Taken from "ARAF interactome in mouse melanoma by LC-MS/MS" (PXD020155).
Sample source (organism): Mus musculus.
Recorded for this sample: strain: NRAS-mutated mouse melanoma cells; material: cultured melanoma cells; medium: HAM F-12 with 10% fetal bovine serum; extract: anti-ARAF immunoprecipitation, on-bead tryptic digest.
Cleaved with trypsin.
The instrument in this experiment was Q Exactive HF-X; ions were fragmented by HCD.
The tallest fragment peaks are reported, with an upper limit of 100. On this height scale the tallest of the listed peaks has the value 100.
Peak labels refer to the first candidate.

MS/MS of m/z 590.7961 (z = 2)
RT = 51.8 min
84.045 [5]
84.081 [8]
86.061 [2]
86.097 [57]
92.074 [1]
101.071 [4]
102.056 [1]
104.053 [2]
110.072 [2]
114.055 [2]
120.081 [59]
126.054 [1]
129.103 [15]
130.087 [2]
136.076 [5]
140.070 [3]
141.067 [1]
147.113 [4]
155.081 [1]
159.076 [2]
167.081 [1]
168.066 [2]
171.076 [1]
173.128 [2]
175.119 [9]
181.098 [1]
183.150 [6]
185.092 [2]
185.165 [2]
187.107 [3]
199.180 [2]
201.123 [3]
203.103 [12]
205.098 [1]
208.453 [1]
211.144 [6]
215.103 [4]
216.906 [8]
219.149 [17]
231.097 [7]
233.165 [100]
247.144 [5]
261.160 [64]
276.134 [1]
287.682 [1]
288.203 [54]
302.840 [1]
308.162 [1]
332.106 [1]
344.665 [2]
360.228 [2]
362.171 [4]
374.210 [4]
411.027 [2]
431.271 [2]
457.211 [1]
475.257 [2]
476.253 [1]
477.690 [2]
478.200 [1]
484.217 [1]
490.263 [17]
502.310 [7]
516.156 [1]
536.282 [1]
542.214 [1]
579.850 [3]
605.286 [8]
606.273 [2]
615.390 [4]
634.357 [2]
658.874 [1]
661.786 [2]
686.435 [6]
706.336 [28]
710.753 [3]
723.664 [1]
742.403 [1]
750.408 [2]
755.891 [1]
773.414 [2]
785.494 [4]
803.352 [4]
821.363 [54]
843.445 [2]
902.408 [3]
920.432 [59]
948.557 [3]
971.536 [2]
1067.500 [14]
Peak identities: imm. L/I 86.097, imm. F 120.081, y1 175.119, int. VD-CO 187.107, int. VD 215.103, int. FV-CO 219.149, a2 233.165, int. FV 247.144, b2 261.160, y2 288.203, int. DTD 332.106, y6-H2O++ 344.665, b3 360.228, int. FVD 362.171, b4 475.257, y4 490.263, y5 605.286, y6 706.336, y7-H2O 803.352, y7 821.363, y8 920.432, y9 1067.500
Proposed sequence: IFVDTDSDIR
Confidence in the match: firm, 99%
Elemental formula: C51H81N13O19 | Share of listed intensity explained: 74% | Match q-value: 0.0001 | From protein: Uridine-cytidine kinase-like 1 (Uckl1, Q91YL3) | Taxon: Mus musculus | Measured neutral mass: 1179.578 Da | Order taken from the database: S7-D8